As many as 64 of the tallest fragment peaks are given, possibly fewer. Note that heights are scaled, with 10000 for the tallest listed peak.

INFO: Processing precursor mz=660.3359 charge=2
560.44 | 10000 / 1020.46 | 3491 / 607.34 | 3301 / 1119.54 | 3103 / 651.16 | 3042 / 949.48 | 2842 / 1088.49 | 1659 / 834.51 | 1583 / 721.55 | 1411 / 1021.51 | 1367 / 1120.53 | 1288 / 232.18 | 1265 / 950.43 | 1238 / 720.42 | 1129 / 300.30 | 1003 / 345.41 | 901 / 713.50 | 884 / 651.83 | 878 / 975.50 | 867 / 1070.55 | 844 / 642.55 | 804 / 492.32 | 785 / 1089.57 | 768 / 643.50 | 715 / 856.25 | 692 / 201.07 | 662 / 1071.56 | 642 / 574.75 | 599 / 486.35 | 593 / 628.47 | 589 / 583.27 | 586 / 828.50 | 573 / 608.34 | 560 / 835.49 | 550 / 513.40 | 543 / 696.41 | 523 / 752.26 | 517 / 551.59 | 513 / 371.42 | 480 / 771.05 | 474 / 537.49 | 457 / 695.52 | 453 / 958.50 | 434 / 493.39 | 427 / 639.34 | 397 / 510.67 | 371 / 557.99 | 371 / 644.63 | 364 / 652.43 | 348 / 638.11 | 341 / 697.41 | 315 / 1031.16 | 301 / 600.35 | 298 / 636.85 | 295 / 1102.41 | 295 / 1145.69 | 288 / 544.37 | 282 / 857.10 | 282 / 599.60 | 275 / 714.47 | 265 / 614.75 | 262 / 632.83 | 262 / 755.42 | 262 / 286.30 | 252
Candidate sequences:
- TVVADNLDM(ox)IGR: very strong, 99%
Modified residues: oxidation on M9
Molecular formula: C54H94N16O20S
Matched intensity: 77%
Bonds covered: 10 of 11
Assignments:
| m/z | ion |
|---|---|
| 560.44 | y10(2+) |
| 1020.46 | y9 |
| 607.34 | y5 |
| 1119.54 | y10 |
| 651.16 | parent-18(2+) |
| 949.48 | y8 |
| 1088.49 | b10 |
| 834.51 | y7 |
| 1021.51 | y9+i |
| 1120.53 | y10+i |
| 232.18 | y2 |
| 950.43 | y8+i |
| 720.42 | y6 |
| 300.30 | b3 |
| 345.41 | y3 |
| 713.50 | b7 |
| 975.50 | b9 |
| 1070.55 | b10-18 |
| 492.32 | y4 |
| 1089.57 | b10+i |
| 201.07 | b2 |
| 486.35 | b5 |
| 583.27 | b6-17 |
| 828.50 | b8 |
| 608.34 | y5+i |
| 835.49 | y7+i |
| 696.41 | b7-17 |
| 371.42 | b4 |
| 695.52 | b7-18 |
| 958.50 | b9-17 |
| 600.35 | b6 |
| 1145.69 | b11 |
| 714.47 | b7+i |

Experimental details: Species in the dataset: Bathymodiolus thermophilus and Bathymodiolus azoricus. Sample conditions: material: gill tissue. Proteins were cut into peptides with trypsin. The fragment scans are low resolution (about ±0.5 m/z).